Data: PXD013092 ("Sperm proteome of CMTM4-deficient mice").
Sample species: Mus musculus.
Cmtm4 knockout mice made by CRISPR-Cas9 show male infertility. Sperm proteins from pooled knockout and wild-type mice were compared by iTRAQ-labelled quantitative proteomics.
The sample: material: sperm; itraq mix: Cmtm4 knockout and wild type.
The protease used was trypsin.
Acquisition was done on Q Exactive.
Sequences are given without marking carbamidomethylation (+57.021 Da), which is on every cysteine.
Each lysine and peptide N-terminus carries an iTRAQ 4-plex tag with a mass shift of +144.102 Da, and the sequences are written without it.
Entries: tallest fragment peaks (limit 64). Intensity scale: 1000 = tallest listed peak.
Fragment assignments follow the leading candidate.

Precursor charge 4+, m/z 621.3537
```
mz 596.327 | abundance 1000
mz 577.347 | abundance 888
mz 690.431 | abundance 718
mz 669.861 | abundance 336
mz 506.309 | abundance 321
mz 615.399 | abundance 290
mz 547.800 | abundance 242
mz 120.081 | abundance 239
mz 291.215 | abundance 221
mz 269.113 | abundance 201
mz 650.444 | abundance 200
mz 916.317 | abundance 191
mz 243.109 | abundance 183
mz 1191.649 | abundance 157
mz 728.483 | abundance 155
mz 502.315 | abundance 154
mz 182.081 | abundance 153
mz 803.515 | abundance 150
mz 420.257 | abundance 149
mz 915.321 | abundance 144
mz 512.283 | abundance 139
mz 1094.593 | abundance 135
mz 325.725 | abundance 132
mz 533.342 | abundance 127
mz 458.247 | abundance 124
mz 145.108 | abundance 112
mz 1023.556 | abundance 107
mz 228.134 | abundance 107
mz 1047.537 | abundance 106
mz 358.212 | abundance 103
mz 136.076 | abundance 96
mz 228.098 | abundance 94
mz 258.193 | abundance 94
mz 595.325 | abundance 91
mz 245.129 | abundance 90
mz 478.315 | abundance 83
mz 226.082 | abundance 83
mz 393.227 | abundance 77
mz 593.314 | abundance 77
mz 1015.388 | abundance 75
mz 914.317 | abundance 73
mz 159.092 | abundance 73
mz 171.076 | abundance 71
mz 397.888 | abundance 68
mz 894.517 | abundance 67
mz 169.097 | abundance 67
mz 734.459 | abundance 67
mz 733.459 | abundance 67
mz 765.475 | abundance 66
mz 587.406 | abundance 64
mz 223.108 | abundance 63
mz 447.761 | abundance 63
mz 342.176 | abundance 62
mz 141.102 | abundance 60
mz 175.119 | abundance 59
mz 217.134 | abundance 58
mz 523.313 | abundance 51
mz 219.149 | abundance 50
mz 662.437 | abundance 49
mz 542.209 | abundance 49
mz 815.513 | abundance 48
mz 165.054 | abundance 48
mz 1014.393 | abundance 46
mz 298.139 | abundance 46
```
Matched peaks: 120.081 (imm(F)); 141.102 (int(PA-CO)); 145.108 (whole tag); 169.097 (int(PA)); 217.134 (int(FP-CO)); 228.134 (int(IN)); 243.109 (int(NQ)); 245.129 (int(FP)); 291.215 (y(1)); 298.139 (int(PAE)); 325.725 (y(3)^2); 342.176 (int(NQV)); 393.227 (b(2)); 397.888 (y(8)^3); 447.761 (y(5)^2); 478.315 (a(3)); 506.309 (b(3)); 512.283 (y(6)^2); 542.209 (int(PAEED)); 547.800 (y(7)^2); 577.347 (b(4)); 596.327 (y(8)^2); 650.444 (y(3)); 662.437 (a(5)); 669.861 (y(9)^2); 690.431 (b(5)); 765.475 (y(4)); 803.515 (b(6)); 894.517 (y(5)); 1023.556 (y(6)); 1094.593 (y(7)); 1191.649 (y(8))
Ranked matches:
1) TFLALINQVFPAEEDSKK | 99%
Mods: only the fixed ones
Formula: C106[13C]9H184N25[15N]3O32
Calculated monoisotopic mass: 2481.3844 Da
Explained intensity: 66%
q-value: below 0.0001
Protein's organism: Mus musculus
Observed mass: 2481.386 Da
Residues whose order the peaks leave open: T1-F2, N7-V9, S16-K17